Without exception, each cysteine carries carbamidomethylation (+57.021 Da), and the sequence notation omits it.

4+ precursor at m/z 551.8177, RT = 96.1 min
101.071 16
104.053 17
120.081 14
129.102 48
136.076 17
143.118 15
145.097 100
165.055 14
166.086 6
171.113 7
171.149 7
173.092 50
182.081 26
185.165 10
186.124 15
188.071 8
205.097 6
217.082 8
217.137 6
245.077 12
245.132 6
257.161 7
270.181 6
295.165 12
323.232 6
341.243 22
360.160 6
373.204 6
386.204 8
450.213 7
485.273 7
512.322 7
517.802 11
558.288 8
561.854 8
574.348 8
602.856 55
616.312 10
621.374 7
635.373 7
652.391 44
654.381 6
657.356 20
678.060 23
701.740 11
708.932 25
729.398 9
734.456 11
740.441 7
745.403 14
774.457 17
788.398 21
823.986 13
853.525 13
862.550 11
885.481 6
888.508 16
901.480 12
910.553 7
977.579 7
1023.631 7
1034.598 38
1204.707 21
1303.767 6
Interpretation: TAAGKEVMLVGIGDKIRGILY
Probability correct: 0.99
Mods: none
Elemental formula: C99H170N26O28S
Error: +0.8 ppm
Bonds covered: 18 of 20
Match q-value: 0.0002
Protein: ATP synthase F(1) complex subunit gamma, mitochondrial (ATP5F1C, P36542)
Organism: Homo sapiens
Labelled peaks:
104.053,Imm-M
136.076,Imm-Y
143.118,internal GI-CO
145.097,a2
171.113,internal GI
173.092,b2
182.081,y1
186.124,internal GK
217.137,internal ML-CO
245.132,internal ML
257.161,internal AGK
270.181,internal LVG
295.165,y2
360.160,internal EVM
386.204,internal AGKE
517.802,y9^2+
558.288,b6
574.348,y10^2+
602.856,y11^2+
621.374,y5
635.373,y17^3+
652.391,y12^2+
654.381,y18^3+
657.356,b7
678.060,y19^3+
701.740,y20^3+
708.932,y13^2+
734.456,y6
774.457,y14^2+
788.398,b8
823.986,y15^2+
862.550,y7
888.508,y16^2+
901.480,b9
977.579,y8
1034.598,y9
1204.707,y11
1303.767,y12

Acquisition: Sample species: Homo sapiens. Sample details: material: prefrontal cortex, sarkosyl-insoluble filament extract; clinical group: FTLD-TDP type C; extract: sarkosyl-insoluble, chymotrypsin digest; fraction: 3. For digestion, chymotrypsin was used. The instrument in this experiment was Q Exactive Plus; ions were fragmented by HCD.